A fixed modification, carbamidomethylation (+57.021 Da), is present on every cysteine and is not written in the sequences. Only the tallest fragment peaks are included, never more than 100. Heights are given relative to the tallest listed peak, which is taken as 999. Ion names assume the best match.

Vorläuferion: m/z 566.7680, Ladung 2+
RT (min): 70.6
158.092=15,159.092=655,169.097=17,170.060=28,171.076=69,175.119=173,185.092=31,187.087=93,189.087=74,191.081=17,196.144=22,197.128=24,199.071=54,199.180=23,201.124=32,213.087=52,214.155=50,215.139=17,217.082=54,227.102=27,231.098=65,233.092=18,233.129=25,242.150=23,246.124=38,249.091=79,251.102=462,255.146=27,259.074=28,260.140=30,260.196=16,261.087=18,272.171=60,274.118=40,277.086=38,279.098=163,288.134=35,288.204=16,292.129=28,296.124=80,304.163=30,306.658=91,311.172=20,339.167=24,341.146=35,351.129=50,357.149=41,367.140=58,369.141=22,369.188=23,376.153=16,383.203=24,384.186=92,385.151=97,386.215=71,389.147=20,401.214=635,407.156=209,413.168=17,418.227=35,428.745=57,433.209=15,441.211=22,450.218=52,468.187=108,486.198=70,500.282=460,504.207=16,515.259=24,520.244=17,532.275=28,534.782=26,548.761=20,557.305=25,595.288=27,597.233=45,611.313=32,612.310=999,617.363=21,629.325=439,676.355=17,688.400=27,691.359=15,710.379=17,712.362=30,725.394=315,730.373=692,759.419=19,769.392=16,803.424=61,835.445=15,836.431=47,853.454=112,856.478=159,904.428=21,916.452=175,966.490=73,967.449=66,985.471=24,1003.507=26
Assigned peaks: y1 +R at 175.119 | y2 +E at 304.163 | y3 +P at 401.214 | y4 +V at 500.282 | y5 +E at 629.325 | y6 +T at 730.373 | y7 +W at 916.452 | b2 +ES at 217.082 | b4 +WT at 504.207 | y1-NH3 at 158.092 | y3-H2O at 383.203 | y3-NH3 at 384.186 | y5-H2O at 611.313 | y6-H2O at 712.362 | y7-NH3++ at 450.218 | y8-H2O at 985.471 | b2-H2O at 199.071 | b3-H2O at 385.151 | b4-H2O at 486.198 | a2 at 189.087 | int(VP) at 197.128 | int(TE-H2O) at 213.087 | int(PE) at 227.102 | int(TE) at 231.098 | int(SW-CO) at 246.124 | int(WT-CO) at 260.140 | int(SW) at 274.118 | int(WT) at 288.134 | imm(W) at 159.092
Peptide matches:
1) ESWTEVPER (0.99)
Mods: none
Matched intensity: 47%
Bond coverage: 7 of 8
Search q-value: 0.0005
Taxon: Aquifex aeolicus
Neutral mass: 1131.521 Da
Order not fixed by the main ion series: E1-S2

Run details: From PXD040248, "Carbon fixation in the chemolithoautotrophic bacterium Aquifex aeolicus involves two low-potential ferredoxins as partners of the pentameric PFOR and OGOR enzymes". The material is from Aquifex aeolicus. Recorded for this sample: strain: VF5; material: cells; medium: SME mineral medium with thiosulfate under H2/CO2; time: late exponential phase; extract: total protein extract (5% SDS), S-Trap digestion. The digest was prepared with trypsin. Acquisition: HCD on Q Exactive.